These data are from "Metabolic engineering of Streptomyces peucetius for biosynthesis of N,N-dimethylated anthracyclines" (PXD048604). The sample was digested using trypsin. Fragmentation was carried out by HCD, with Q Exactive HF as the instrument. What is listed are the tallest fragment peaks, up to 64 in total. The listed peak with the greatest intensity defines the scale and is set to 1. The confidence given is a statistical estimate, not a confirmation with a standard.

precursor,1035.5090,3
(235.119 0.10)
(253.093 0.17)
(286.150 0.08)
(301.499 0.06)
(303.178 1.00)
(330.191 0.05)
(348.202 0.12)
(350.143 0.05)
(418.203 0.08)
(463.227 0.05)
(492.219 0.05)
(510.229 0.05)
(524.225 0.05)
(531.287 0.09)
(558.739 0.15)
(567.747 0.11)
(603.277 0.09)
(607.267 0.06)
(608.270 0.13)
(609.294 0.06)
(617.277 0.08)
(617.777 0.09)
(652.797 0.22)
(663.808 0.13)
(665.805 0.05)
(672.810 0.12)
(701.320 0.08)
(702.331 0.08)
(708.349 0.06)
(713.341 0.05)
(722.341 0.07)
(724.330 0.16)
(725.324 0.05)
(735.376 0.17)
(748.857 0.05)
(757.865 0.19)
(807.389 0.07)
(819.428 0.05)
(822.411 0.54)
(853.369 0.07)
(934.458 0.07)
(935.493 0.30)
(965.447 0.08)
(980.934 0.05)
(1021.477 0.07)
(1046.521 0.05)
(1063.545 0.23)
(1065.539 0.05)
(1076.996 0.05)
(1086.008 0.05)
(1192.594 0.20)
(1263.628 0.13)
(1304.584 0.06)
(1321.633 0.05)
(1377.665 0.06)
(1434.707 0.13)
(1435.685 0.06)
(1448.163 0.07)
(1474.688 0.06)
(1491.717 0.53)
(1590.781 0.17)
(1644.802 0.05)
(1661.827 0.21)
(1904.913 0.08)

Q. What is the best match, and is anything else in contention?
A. LPHDGSIVDEHGSVAVGGNAEQISGFLDQR
Reliability: almost certain, 99%

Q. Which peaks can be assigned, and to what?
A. y2 = 303.178, y3 = 418.203, y4 = 531.287, y6 = 735.376, y7 = 822.411, y8 = 935.493, y9 = 1063.545, y10 = 1192.594, y11 = 1263.628, y12 = 1377.665, y13 = 1434.707, y14 = 1491.717, y15 = 1590.781, y16 = 1661.827, y19 = 1904.913, y21^2+ = 1086.008, y26^2+ = 1321.633, b3 = 348.202, b4 = 463.227, b8 = 819.428, b9 = 934.458, b13^2+ = 672.810, b14^2+ = 722.341, b15^2+ = 757.865, b16^2+ = 807.389, b21^2+ = 1021.477, y2-NH3 = 286.150, y9-NH3 = 1046.521, y14-NH3 = 1474.688, y16-NH3 = 1644.802, b3-H2O = 330.191, b13-H2O^2+ = 663.808, b14-H2O^2+ = 713.341, b15-H2O^2+ = 748.857, b22-NH3^2+ = 1076.996, int(PH) = 235.119, int(HD) = 253.093, int(PHD) = 350.143

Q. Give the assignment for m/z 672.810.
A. The ion at m/z 672.810 is b13^2+, corresponding to the first 13 residues (LPHDGSIVDEHGS), charge 2+.

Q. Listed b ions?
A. b3, b4, b8, b9, b13, b14, b15, b16 and b21.

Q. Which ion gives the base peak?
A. m/z 303.178 = y2; the last 2 residues (QR), charge 1+.